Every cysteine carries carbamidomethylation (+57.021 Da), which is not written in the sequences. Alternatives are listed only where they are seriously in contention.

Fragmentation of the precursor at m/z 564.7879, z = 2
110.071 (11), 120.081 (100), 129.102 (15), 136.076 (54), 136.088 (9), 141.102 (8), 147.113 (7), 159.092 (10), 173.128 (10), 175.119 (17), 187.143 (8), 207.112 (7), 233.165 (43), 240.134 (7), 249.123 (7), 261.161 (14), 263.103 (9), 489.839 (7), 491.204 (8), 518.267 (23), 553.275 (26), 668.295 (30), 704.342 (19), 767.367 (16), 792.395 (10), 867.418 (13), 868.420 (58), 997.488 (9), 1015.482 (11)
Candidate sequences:
1. LFTVDQSYR - 0.99
Modified residues: none | Chemical formula: C51H77N13O16 | Calculated mass: 1127.5611 Da | Mass error: +0.1 ppm | Explained intensity: 68% | Bond coverage: 6 of 8 | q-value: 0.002 | From protein: Cadherin-related family member 2 (CDHR2, Q9BYE9) | Order taken from the database: Q6-Y8
Explained peaks:
ion	m/z
y1	175.119
y4	553.275
y5	668.295
y6	767.367
y7	868.420
y8	1015.482
b2	261.161
y8-H2O	997.488
a2	233.165
internal FT	249.123
imm. F	120.081
imm. Y	136.076

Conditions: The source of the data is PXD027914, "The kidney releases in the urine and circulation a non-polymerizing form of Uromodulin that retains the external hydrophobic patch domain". The sample was sourced from Homo sapiens. Recorded for this sample: material: urine; method: Orbitrap Exploris 480, FAIMS 3 compensation voltages, 180 min gradient. Protease used: trypsin. Fragmentation method: HCD.